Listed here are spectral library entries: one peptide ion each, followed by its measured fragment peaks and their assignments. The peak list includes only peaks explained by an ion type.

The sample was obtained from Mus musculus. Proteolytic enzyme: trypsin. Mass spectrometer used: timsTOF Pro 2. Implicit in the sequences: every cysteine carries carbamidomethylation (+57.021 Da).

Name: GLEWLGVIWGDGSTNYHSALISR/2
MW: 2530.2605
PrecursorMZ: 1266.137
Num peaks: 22
262.147 344 y2
270.181 367 internal LGV
599.325 436 b5
628.375 278 y6-H2O
646.381 183 y6
656.342 232 b6
755.416 609 b7
783.452 566 y7
832.385 363 y15^2
840.495 262 a8
868.493 432 b8
1023.538 298 y19^2
1054.572 259 b9
1111.585 252 b10
1116.567 259 y20^2
1226.621 164 b11
1248.638 210 y11
1257.109 400 parent-H2O^2
1288.617 242 y12-NH3
1305.663 999 y12
1420.689 177 y13
1567.759 170 b15-H2O
Reliability: near certain, 99%